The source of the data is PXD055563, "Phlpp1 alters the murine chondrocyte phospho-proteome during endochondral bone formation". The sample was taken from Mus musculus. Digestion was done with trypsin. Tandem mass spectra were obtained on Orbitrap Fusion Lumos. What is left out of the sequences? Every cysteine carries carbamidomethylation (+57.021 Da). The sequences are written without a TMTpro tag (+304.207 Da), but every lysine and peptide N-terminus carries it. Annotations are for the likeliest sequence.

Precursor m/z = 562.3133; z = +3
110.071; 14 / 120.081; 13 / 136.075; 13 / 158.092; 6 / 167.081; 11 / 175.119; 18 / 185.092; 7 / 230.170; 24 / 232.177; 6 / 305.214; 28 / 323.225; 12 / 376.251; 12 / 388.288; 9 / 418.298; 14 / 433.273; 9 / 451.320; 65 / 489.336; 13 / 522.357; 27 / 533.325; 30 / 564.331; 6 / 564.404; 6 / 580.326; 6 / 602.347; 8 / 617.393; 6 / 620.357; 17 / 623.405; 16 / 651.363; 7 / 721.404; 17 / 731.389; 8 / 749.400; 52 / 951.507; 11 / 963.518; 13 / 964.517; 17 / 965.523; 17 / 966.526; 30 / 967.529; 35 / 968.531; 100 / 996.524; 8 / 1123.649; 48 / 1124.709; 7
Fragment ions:
m/z 451.320: y1 +K
m/z 522.357: y2 +A
m/z 623.405: y3 +T
m/z 418.298: b1 +L
m/z 533.325: b2 +D
m/z 620.357: b3 +S
m/z 749.400: b4 +E
m/z 602.347: b3-H2O
m/z 731.389: b4-H2O
m/z 721.404: a4
m/z 305.214: tag ion
Best match: LDSEPSETAK
Match probability: 99%
Mods: only the fixed ones
Formula: C60[13C]14H123N13[15N]4O26
Theoretical neutral mass: 1683.9176 Da
Mass error: +0.3 ppm
Bond coverage: 7 of 9
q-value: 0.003
Source protein: Capping protein-inhibiting regulator of actin dynamics (Cracd, Q5PR69)